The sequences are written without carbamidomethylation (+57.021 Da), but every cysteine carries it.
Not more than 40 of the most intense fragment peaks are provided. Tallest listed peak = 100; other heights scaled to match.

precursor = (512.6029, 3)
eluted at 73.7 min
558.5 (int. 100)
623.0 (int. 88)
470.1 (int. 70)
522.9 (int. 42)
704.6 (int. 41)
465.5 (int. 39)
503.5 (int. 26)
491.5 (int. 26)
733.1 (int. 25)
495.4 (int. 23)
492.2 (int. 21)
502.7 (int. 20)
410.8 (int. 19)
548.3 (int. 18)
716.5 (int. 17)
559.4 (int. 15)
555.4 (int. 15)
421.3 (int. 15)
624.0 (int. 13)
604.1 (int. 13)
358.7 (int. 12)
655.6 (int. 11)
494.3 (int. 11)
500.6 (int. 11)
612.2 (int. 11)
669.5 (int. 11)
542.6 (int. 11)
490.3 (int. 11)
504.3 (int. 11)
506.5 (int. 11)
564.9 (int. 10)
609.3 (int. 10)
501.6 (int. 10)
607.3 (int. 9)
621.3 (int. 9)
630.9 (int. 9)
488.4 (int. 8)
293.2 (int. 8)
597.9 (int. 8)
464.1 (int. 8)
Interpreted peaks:
y(4)	506.5
y(6)	716.5
y(8)^2	465.5
y(9)^2	522.9
y(10)^2	558.5
y(11)^2	623.0
y(12)^2	704.6
y(12)^3	470.1
y(13)^2	733.1
b(4)	421.3
b(5)	492.2
b(6)	607.3
b(8)^2	410.8
y(4)-H2O	488.4
Interpretation: AGYEADGRPLFIAR (confidence 0.99)
Explained intensity: 60% | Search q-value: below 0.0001

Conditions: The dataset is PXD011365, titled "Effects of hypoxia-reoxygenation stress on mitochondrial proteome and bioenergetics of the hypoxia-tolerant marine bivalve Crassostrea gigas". Sample: Magallana gigas. Conditions of this sample: material: gill mitochondria; extract: phosphoprotein-enriched mitochondrial proteins. Protease: trypsin. Fragmentation: CID. Low-resolution MS/MS; allow 0.5 m/z on fragment masses.